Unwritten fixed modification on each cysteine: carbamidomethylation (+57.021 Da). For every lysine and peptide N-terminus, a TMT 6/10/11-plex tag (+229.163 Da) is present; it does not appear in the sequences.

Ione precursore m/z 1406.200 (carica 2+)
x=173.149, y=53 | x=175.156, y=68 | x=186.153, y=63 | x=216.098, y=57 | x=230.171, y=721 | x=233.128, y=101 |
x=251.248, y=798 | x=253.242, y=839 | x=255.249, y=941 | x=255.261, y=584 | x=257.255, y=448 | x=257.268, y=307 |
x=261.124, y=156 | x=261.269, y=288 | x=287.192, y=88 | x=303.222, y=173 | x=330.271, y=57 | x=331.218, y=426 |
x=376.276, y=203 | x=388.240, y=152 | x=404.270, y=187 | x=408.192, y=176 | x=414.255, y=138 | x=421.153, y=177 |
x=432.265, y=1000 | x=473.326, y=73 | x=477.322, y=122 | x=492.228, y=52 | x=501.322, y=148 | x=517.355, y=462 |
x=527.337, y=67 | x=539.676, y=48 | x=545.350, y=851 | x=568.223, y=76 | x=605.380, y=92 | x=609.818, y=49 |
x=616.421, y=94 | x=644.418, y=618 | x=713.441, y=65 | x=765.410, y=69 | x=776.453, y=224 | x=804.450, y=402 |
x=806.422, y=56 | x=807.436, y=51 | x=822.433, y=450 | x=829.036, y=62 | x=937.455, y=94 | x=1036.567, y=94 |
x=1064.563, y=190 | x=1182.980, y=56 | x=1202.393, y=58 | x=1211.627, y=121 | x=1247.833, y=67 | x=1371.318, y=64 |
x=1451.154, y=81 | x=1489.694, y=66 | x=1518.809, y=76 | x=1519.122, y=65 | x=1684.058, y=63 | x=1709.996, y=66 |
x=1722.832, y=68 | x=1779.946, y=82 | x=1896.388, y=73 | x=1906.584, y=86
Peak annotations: 432.265 (b2), 545.350 (b3), 230.171 (cleaved tag), 644.418 (b4), 517.355 (a3), 822.433 (y5), 331.218 (b1), 804.450 (b5), 776.453 (a5), 376.276 (y1), 1064.563 (b7), 404.270 (a2), 421.153 (int CPY), 408.192 (int PYF), 303.222 (a1), 261.124 (int PY), 414.255 (b2-H2O), 477.322 (y2), 1211.627 (b8), 233.128 (int PY-CO), 1036.567 (a7), 616.421 (a4), 937.455 (y6), 605.380 (y3), 568.223 (int CPYF), 765.410 (y4), 527.337 (b3-H2O), 216.098 (int NT)
Best candidate: TTIVCPYFINTGMFDGCQTK - very high
Mods: only the fixed ones | Chemical formula: C119[13C]8H197N27[15N]2O36S3 | Calculated monoisotopic mass: 2810.3847 Da | Backbone bonds with an ion: 13 of 19 | Protein: Short chain dehydrogenase/reductase family 16C, member 5a (A0A3Q2DGL0) | Protein positions: 214-233 | Taxon: Cyprinodon variegatus | Measured neutral mass: 2810.385 Da

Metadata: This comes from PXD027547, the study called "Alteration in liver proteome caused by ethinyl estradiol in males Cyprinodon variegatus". The sample was obtained from Cyprinodon variegatus. Recorded for this sample: run type: fraction series; material: liver; sex: male; TMT mix: 5 ethinyl estradiol 100 ng/L pools and 5 solvent control (DMSO) pools; time: 7 days exposure. Cleavage enzyme: trypsin. Instrument used: LTQ Orbitrap Elite.